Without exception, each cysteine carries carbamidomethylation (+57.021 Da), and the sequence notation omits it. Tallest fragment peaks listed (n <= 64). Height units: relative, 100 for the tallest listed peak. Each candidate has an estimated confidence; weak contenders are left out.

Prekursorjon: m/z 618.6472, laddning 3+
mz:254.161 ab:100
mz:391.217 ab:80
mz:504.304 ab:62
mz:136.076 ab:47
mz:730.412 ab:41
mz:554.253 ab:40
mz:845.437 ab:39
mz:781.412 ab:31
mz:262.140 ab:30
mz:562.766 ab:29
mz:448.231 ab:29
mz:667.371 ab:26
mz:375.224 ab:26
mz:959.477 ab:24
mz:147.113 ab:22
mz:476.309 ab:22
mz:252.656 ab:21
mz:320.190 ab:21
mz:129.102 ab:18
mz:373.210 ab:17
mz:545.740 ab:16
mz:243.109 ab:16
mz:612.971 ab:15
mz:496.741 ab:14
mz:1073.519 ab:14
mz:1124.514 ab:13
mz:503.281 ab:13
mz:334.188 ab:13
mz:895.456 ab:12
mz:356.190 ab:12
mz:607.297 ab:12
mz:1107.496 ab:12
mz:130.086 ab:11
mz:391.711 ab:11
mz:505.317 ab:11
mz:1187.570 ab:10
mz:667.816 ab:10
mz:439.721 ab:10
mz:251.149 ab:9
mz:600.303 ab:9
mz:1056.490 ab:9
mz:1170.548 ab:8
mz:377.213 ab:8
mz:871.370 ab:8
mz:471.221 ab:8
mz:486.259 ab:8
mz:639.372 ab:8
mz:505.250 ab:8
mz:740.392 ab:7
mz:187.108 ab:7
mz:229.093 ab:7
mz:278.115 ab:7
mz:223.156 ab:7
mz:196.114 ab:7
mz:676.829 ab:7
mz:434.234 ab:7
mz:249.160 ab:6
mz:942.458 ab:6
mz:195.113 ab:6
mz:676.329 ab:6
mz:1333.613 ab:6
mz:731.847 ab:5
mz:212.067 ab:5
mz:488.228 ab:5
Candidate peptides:
1) RPHLYNNNDINQLDK (confident, 99%)
Mods: none
Cleavages seen: 12 of 14
Source protein: 4-hydroxyphenylacetate 3-monooxygenase, oxygenase component (hpaB, A0A6L9JNE8)
Protein positions: 503-517
Protein's organism: Photorhabdus laumondii
Neutral mass: 1852.920 Da
Marked peaks: y1-H2O 129.102; y1-NH3 130.086; imm Y 136.076; y1 147.113; b3-H2O^2+ 187.108; b3^2+ 196.114; int HL-CO 223.156; int NN 229.093; int NQ 243.109; int HL 251.149; b4^2+ 252.656; b2 254.161; y2 262.140; int YN 278.115; b5^2+ 334.188; int INQ 356.190; b3-H2O 373.210; y3 375.224; b3 391.217; b7-NH3^2+ 439.721; b7^2+ 448.231; int DINQ 471.221; a4 476.309; y4-NH3 486.259; b8-NH3^2+ 496.741; y4 503.281; b4 504.304; b8^2+ 505.250; b9-NH3^2+ 554.253; b9^2+ 562.766; y5-NH3 600.303; precursor-NH3^3+ 612.971; a5 639.372; b5 667.371; b11-NH3^2+ 667.816; b11^2+ 676.329; b11^2+ M+1 676.829; y6 730.412; b12-NH3^2+ 731.847; b6 781.412; y7 845.437; b7 895.456; y8-NH3 942.458; y8 959.477; y9-NH3 1056.490; y9 1073.519; b9-NH3 1107.496; b9 1124.514; y10-NH3 1170.548; y10 1187.570

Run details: Sample origin: Photorhabdus laumondii. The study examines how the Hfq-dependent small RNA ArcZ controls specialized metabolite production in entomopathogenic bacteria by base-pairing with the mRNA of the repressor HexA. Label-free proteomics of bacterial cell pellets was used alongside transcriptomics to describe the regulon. Cell pellets lysed in deoxycholate buffer, reduced with TCEP, alkylated with chloroacetamide, trypsin digested, desalted on C18 spin columns; nanoLC C18 30 min gradient on Q Exactive Plus, label-free quantification. Proteins were cut into peptides with trypsin.